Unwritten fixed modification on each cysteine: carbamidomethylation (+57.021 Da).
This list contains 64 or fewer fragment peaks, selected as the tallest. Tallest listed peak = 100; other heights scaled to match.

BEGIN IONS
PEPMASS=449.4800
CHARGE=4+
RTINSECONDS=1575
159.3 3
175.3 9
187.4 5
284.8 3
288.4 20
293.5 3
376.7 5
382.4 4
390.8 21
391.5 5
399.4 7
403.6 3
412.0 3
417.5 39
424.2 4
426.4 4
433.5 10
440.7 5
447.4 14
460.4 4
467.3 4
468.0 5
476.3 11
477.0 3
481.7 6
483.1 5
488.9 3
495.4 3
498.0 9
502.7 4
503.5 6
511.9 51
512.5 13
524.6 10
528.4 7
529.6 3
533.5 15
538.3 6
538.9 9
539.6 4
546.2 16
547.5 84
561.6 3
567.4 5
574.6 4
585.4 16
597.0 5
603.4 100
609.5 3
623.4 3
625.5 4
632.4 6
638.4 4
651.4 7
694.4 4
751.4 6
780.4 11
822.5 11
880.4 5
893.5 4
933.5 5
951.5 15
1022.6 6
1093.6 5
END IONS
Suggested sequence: AAEKNHEIEAVGEELR 0.99
Chemical formula: C75H123N23O28
Cleavages seen: 9 of 15
Neutral mass: 1793.891 Da
Residues the ladder does not order: A1-H6
Fragment annotation: 175.3 y1+ | 288.4 y2+ | 390.8 b7++ | 417.5 y3+ or b12+++ | 447.4 b8++ | 511.9 b9++ | 528.4 y4-H2O+ | 529.6 y4-H2O+ isotope | 546.2 y4+ | 547.5 b10++ | 585.4 y5-H2O+ | 597.0 b11++ | 603.4 y5+ | 625.5 b12++ | 651.4 b6+ | 780.4 b7+ | 893.5 b8+ | 1022.6 b9+ | 1093.6 b10+

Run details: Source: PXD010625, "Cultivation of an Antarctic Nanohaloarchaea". Conditions of this sample: run type: fraction series; organism: Candidatus Nanohaloarchaeum antarcticus with Halorubrum lacusprofundi (enrichment co-culture); material: cells (whole cell protein extract); extract: SDS-PAGE gel slice, in-gel trypsin digest; fraction: gel slice 52-95 kDa. Digestion was done with trypsin. Instrument of acquisition: Orbitrap Fusion Lumos. Fragments were measured at unit resolution, so match them within 0.5 m/z.